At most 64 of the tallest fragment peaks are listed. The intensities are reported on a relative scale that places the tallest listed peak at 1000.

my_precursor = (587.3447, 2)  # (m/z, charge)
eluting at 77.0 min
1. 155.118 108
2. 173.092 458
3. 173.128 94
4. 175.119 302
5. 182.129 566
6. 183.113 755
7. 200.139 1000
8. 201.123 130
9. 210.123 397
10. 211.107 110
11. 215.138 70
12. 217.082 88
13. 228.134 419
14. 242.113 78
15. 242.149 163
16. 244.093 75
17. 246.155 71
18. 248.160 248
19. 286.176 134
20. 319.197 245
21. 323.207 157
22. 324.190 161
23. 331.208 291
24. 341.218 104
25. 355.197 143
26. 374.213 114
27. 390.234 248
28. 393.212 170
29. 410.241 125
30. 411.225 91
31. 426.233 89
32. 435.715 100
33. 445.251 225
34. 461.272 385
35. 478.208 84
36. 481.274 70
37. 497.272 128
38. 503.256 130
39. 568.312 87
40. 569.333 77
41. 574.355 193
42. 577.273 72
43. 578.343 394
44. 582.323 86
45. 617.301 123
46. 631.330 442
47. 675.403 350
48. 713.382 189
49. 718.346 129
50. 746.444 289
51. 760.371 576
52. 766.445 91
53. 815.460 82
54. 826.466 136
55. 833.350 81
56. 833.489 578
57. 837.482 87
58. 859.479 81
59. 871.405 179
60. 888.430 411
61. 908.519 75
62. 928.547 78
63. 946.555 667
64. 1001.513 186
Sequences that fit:
1) QVLSATIAAATK	99%
Mods: none | Formula: C51H92N14O17 | Calculated mass: 1172.6765 Da | Mass error: -1.4 ppm | Backbone bonds with an ion: 9 of 11 | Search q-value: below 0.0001 | Protein match: Uncharacterized protein (SPO2723a, V5UYX9)
Assignments: int. AT (173.092), int. LS-28 (173.128), int. LS-18 (183.113), a2 (200.139), int. LS (201.123), b2-18 (210.123), b2-17 (211.107), int. TI (215.138), b2 (228.134), y2 (248.160), int. ATI (286.176), y3 (319.197), b3-18 (323.207), b3-17 (324.190), b3 (341.218), y4 (390.234), b4-18 (410.241), b4-17 (411.225), y5 (461.272), b5-18 (481.274), y6 (574.355), precursor-18(2+) (578.343), b6-18 (582.323), y7 (675.403), y8 (746.444), b8-18 (766.445), y9-18 (815.460), b9-18 (837.482), b10-18 (908.519), y10-18 (928.547), y10 (946.555)
Probably co-isolated: KLLDDAGIVDTNGDGVR, charge 3, m/z 586.64; its peaks: y1 (175.119), y3 (331.208), y5 (503.256), y6 (617.301), b7 (713.382), y7 (718.346), b8 (826.466)

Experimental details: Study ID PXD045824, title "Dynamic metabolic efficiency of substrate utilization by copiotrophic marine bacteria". Organisms in this study: Alteromonas macleodii and Ruegeria pomeroyi DSS-3. Recorded for this sample: strain: DSS-3; material: cells; medium: acetate. Enzyme used for proteolysis: trypsin. The peptides were measured on Orbitrap Fusion.